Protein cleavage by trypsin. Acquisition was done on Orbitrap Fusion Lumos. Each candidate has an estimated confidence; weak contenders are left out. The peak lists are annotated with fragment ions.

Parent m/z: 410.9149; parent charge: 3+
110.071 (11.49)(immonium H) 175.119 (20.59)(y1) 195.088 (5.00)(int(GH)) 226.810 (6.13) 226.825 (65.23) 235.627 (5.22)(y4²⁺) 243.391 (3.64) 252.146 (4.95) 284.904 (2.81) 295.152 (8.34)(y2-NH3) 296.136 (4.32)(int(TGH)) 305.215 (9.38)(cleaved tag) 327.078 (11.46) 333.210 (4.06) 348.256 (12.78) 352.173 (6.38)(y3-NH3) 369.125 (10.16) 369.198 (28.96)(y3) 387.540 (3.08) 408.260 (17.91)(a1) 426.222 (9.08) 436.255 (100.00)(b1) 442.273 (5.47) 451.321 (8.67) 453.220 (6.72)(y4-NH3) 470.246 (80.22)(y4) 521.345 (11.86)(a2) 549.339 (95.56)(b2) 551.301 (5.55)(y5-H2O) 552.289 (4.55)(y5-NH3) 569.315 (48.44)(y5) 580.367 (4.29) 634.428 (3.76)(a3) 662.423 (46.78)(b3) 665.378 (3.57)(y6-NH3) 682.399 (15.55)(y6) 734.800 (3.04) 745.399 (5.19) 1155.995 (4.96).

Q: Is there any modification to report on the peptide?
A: Yes - a TMTpro tag on the N-terminus.

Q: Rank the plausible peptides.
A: (+304.21)-MILVTGHR (near certain, 99%)

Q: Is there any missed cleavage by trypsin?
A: No, none.

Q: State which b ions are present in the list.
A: b1, b2 and b3.

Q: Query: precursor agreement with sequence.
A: Against the calculated m/z of 410.9152, the error is -0.8 ppm.

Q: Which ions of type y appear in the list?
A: y1, y3, y4, y5 and y6.